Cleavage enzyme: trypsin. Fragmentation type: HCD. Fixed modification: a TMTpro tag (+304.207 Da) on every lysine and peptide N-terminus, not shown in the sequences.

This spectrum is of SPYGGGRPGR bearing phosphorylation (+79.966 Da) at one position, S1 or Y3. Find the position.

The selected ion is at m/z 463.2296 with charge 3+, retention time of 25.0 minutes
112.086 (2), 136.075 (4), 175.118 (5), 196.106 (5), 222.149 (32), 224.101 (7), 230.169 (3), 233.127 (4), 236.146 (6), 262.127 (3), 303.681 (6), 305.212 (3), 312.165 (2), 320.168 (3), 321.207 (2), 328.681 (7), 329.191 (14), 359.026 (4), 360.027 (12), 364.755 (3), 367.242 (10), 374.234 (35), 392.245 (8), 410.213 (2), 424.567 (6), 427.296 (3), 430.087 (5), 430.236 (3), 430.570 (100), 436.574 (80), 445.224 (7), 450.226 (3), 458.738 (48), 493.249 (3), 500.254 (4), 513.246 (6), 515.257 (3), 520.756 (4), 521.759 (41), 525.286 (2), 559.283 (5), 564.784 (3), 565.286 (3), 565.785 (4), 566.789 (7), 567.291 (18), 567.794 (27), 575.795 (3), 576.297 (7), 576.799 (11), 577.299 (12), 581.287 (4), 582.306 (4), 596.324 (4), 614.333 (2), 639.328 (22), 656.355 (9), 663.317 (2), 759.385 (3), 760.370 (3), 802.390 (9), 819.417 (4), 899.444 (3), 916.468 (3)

Compatible with y9++ at 458.738, y8 at 819.417 and y9 at 916.468: S1. Not compatible: Y3. The modification is placed on S1, which gives S[Phospho]PYGGGRPGR.

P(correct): 0.99
Peak annotations: 112.086: Imm-R-NH3, 136.075: Imm-Y, 175.118: y1, 305.212: whole tag, 312.165: y3-NH3, 320.168: y7-NH3++, 328.681: y7++, 329.191: y3, 410.213: y8++, 430.570: p-H3PO4+++, 450.226: y9-NH3++, 458.738: y9++, 525.286: y5-NH3, 582.306: y6-NH3, 639.328: y7-NH3, 656.355: y7, 802.390: y8-NH3, 819.417: y8, 899.444: y9-NH3, 916.468: y9